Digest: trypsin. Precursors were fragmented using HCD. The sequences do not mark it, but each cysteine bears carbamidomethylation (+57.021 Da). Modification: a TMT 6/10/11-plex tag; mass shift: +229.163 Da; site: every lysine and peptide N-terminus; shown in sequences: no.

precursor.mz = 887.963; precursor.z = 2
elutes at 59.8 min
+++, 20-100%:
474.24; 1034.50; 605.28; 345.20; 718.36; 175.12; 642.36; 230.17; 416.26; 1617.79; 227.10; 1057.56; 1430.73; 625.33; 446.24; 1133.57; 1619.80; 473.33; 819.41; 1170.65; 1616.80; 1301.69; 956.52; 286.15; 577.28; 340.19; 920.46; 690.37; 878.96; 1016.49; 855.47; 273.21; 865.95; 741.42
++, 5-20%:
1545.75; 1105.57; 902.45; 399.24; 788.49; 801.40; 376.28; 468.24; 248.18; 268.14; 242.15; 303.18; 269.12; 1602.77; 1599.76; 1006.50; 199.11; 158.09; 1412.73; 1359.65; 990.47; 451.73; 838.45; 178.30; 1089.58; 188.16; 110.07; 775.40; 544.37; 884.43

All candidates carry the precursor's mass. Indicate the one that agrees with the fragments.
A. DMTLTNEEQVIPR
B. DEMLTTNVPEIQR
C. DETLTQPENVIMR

Choice B (DEMLTTNVPEIQR). Matched b and y ions: 7 for A, 19 for B and 5 for C.

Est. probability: 99%
Annotation:
  474.24 b2
  1034.50 b7
  605.28 b3
  345.20 b1
  718.36 b4
  175.12 y1
  642.36 y5
  230.17 whole tag
  416.26 y3
  227.10 int(PE)
  1057.56 y9
  1430.73 y12
  625.33 y5-NH3
  446.24 a2
  1133.57 b8
  819.41 b5
  1170.65 y10
  1301.69 y11
  956.52 y8
  286.15 y2-NH3
  577.28 a3
  340.19 int(PEI)
  920.46 b6
  690.37 a4
  878.96 precursor-H2O^2+
  1016.49 b7-H2O
  855.47 y7
  741.42 y6
  1105.57 a8
  902.45 b6-H2O
  399.24 y3-NH3
  801.40 b5-H2O
  468.24 int(PEIQ)
  242.15 int(IQ)
  303.18 y2
  1006.50 a7
  199.11 int(PE-CO)
  158.09 y1-NH3
  1412.73 y12-H2O
  838.45 y7-NH3